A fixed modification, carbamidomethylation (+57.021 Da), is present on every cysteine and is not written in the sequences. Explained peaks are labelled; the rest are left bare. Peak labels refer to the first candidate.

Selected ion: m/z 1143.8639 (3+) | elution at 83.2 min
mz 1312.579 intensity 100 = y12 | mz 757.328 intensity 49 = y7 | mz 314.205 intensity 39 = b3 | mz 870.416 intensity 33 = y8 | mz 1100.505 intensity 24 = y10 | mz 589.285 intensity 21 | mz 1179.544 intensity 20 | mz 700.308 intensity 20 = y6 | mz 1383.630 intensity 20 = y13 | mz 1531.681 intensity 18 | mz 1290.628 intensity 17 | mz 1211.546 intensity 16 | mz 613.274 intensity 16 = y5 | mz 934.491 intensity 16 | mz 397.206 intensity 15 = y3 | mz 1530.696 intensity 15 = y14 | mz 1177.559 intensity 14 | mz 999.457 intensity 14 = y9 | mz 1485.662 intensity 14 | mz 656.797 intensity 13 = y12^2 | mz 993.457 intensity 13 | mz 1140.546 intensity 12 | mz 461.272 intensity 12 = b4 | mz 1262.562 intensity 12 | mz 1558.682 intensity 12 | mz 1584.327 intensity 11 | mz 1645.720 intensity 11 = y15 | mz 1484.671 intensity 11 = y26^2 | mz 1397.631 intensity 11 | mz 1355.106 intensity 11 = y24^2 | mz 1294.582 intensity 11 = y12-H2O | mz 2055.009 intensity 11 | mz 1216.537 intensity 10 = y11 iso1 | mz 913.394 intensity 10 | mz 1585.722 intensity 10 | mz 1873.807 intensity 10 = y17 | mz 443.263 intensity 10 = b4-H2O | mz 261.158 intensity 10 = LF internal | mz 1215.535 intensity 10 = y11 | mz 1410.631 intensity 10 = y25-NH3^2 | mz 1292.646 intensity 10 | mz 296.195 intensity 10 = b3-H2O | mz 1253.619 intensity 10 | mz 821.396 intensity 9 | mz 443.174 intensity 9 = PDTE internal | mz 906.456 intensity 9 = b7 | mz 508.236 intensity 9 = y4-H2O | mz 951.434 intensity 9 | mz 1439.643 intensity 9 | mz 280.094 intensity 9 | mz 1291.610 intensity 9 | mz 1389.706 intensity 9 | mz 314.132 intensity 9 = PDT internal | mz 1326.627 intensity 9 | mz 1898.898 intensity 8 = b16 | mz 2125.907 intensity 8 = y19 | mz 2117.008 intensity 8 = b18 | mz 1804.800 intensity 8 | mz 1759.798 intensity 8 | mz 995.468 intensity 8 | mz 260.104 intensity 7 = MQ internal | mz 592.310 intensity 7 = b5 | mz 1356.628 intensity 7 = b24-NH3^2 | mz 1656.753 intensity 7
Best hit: SLLFMQWGQIVDHDLDFAPDTELGSSEYSK selected as M+1
P(correct): 65%
Other possibilities: SLLFMQWGQ[Deamidated]IVDHDLDFAPDTELGSSEYSK (prob. 20%)
Protein: Lactoperoxidase (LPO, P22079); Residues: 214-243; Protein's organism: Homo sapiens

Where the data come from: Sample origin: Homo sapiens. Experimental condition: material: saliva. The sample was digested using trypsin. The measurements used Q Exactive as the mass spectrometer and HCD for fragmentation.